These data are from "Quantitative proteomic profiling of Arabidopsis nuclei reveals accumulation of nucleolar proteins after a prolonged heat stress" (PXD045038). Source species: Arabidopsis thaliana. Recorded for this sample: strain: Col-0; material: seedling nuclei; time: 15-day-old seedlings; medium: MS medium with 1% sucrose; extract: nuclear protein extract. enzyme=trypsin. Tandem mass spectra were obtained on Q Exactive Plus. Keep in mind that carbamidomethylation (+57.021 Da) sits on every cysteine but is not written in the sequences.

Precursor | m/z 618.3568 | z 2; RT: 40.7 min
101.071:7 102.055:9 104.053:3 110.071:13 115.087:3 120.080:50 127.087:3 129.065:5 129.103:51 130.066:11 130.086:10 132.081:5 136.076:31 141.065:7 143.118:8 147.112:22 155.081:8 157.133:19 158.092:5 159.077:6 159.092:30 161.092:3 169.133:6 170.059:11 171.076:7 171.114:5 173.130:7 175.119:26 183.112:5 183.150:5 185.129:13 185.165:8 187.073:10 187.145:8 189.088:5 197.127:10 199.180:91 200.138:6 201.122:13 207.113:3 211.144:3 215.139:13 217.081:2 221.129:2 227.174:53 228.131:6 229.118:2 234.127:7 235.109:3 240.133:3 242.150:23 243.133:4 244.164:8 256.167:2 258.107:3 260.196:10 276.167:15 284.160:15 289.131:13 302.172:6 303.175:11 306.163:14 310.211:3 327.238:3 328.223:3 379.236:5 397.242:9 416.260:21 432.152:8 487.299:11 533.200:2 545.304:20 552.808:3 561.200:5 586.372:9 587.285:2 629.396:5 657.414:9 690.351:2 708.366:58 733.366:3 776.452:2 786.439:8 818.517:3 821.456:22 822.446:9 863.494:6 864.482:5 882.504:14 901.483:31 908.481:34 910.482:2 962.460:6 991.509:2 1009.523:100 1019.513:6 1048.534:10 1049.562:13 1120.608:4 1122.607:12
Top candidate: ILTSLYELGAR
Probability: 99%
PTMs: none
Elemental formula: C56H94N14O17
Monoisotopic mass: 1234.6921 Da
Error: +5.6 ppm
Share of listed intensity explained: 53%
Bond coverage: 9 of 10
Protein: GDSL esterase/lipase At4g28780 (At4g28780, Q9SVU5)
Position in protein: 203-213
Taxon: Arabidopsis thaliana
Residues whose order the peaks leave open: G9-A10
Ion assignments: 101.071 (GA-28 internal), 102.055 (immonium E), 129.065 (GA internal), 136.076 (immonium Y), 143.118 (LG-28 internal), 158.092 (y1-17), 161.092 (TS-28 internal), 171.076 (TS-18 internal), 171.114 (LG internal), 173.130 (SL-28 internal), 175.119 (y1), 183.112 (SL-18 internal), 187.145 (LT-28 internal), 189.088 (TS internal), 197.127 (LT-18 internal), 199.180 (a2), 201.122 (SL internal), 215.139 (LT internal), 227.174 (b2), 242.150 (LGA internal), 243.133 (EL internal), 284.160 (LTS-18 internal), 302.172 (LTS internal), 303.175 (y3), 310.211 (b3-18), 328.223 (b3), 397.242 (b4-18), 416.260 (y4), 545.304 (y5), 552.808 (y10-18^2+), 690.351 (y6-18), 708.366 (y6), 821.456 (y7), 908.481 (y8), 991.509 (y9-18), 1009.523 (y9), 1122.607 (y10)